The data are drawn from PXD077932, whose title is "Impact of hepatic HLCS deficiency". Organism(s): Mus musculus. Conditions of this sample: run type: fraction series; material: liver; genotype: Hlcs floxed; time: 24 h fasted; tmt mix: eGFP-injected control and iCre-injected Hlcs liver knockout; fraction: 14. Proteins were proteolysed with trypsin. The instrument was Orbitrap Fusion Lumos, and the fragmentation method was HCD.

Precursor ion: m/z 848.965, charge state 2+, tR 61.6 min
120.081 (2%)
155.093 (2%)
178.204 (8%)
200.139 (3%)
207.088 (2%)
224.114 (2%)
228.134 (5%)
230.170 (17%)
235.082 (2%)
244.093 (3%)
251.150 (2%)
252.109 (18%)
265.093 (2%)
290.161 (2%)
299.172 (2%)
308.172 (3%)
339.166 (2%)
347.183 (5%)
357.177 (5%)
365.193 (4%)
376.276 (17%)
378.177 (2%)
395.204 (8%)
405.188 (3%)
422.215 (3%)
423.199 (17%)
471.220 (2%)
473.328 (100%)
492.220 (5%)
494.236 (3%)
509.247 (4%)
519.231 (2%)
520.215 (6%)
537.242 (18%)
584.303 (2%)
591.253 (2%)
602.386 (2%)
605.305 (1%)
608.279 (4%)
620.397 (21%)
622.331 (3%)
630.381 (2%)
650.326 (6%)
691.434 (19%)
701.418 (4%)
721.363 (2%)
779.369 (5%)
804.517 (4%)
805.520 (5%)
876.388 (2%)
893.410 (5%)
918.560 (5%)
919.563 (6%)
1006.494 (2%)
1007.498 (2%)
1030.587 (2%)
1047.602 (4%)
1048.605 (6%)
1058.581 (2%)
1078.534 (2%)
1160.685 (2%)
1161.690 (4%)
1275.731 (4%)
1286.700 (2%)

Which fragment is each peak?
376.28: y1+, 473.33: y2+, 620.40: y3+, 691.43: y4+, 804.52: y5+, 918.56: y6+, 1047.60: y7+, 1160.69: y8+, 423.20: b4+, 537.24: b5+, 650.33: b6+, 779.37: b7+, 893.41: b8+, 1006.49: b9+, 602.39: y3-H2O+, 405.19: b4-H2O+, 519.23: b5-H2O+, 520.22: b5-NH3+, 876.39: b8-NH3+, 395.20: a4+, 509.25: a5+, 622.33: a6+, 200.14: NL-CO internal, 224.11: HN-CO internal, 228.13: NL internal, 244.09: EN internal, 251.15: IH internal, 252.11: HN internal, 299.17: NIA internal, 308.17: GIH internal, 339.17: NLE-H2O internal, 357.18: NLE internal, 365.19: IHN internal, 422.22: GIHN internal, 471.22: NLEN internal, 494.24: HNLE internal, 120.08: imm. F, 230.17: tag ion, 1007.50: b9+ M+1

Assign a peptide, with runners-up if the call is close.
DGIHNLENIAFPK(tmt) (almost certain)

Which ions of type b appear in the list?
b4, b5, b6, b7, b8 and b9.

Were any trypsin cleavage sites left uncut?
No.

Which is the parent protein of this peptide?
Proteasome subunit beta type-2 (Psmb2, Q9R1P3), residues 186 to 198.